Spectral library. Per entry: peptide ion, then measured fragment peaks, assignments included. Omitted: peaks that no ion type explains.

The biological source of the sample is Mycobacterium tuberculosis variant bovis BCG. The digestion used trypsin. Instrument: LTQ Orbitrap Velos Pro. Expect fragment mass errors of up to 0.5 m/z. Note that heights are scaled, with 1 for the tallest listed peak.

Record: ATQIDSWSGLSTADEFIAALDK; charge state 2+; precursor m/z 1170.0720
picco 446.27: 0.07 [y4]
picco 517.32: 0.13 [y5]
picco 529.43: 0.12 [b5]
picco 616.36: 0.06 [b6]
picco 630.49: 0.06 [y6]
picco 777.59: 0.17 [y7]
picco 871.47: 0.07 [b8-H2O]
picco 872.46: 0.10 [b8-NH3]
picco 889.40: 0.12 [b8]
picco 906.53: 0.10 [y8]
picco 928.44: 0.06 [b9-H2O]
picco 946.38: 0.05 [b9]
picco 1021.60: 0.18 [y9]
picco 1022.68: 0.12 [y9 isotope]
picco 1041.63: 0.16 [b10-H2O]
picco 1059.53: 0.27 [b10]
picco 1060.59: 0.14 [b10 isotope]
picco 1092.76: 0.14 [y10]
picco 1128.49: 0.25 [b11-H2O]
picco 1146.74: 0.23 [b11]
picco 1147.81: 0.08 [b11 isotope]
picco 1193.63: 0.41 [y11]
picco 1194.71: 0.19 [y11 isotope]
picco 1262.55: 0.06 [y12-H2O]
picco 1280.76: 1.00 [y12]
picco 1281.73: 0.53 [y12 isotope]
picco 1318.63: 0.09 [b13]
picco 1393.81: 0.18 [y13]
picco 1394.76: 0.14 [y13 isotope]
picco 1450.82: 0.64 [y14]
picco 1451.85: 0.45 [y14 isotope]
picco 1537.91: 0.58 [y15]
picco 1538.88: 0.55 [y15 isotope]
picco 1562.58: 0.13 [b15]
picco 1724.01: 0.10 [y16]
picco 1805.02: 0.11 [b17-H2O]
picco 1810.88: 0.13 [y17]
picco 1812.00: 0.05 [y17 isotope]
picco 1822.91: 0.17 [b17]
picco 1877.07: 0.07 [b18-NH3]
picco 1893.86: 0.21 [b18]
picco 1925.99: 0.06 [y18]
picco 1926.97: 0.06 [y18 isotope]
picco 1946.99: 0.06 [b19-H2O]
picco 1965.02: 0.12 [b19]
picco 1966.12: 0.11 [b19 isotope]
Confidence: near certain

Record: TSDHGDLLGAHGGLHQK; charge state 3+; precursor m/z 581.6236
picco 257.18: 0.10 [y2-H2O]
picco 275.14: 0.11 [y2]
picco 286.14: 0.06 [b3-H2O]
picco 388.90: 0.33 [y7++]
picco 412.34: 0.08 [y3]
picco 441.22: 0.14 [b4]
picco 452.95: 0.16 [y9++]
picco 480.85: 0.64 [y14+++]
picco 498.34: 0.05 [b5]
picco 509.41: 0.12 [y10++]
picco 519.23: 0.56 [y15+++]
picco 533.23: 0.48 [b16+++]
picco 543.97: 0.09 [b11-H2O++]
picco 548.24: 0.37 [y16+++]
picco 552.95: 0.38 [b11++]
picco 565.74: 0.32 [y11++]
picco 609.96: 0.10 [b13++]
picco 613.25: 0.26 [b6]
picco 614.30: 0.07 [b6 isotope]
picco 622.40: 0.08 [y6-NH3]
picco 623.61: 0.13 [y12++]
picco 639.43: 0.73 [y6]
picco 640.46: 0.27 [y6 isotope]
picco 652.10: 0.86 [y13++]
picco 666.56: 0.20 [b14++]
picco 708.38: 0.05 [b7-H2O]
picco 720.72: 0.64 [y14++]
picco 726.18: 0.35 [b7]
picco 727.15: 0.09 [b7 isotope]
picco 735.09: 1.00 [b15++]
picco 776.46: 0.24 [y7]
picco 777.79: 0.29 [y15++]
picco 799.15: 0.68 [b16++]
picco 839.43: 0.14 [b8]
picco 840.46: 0.06 [b8 isotope]
picco 896.43: 0.09 [b9]
picco 904.54: 0.11 [y9]
picco 905.54: 0.05 [y9 isotope]
picco 967.47: 0.37 [b10]
picco 968.48: 0.17 [b10 isotope]
Confidence: near certain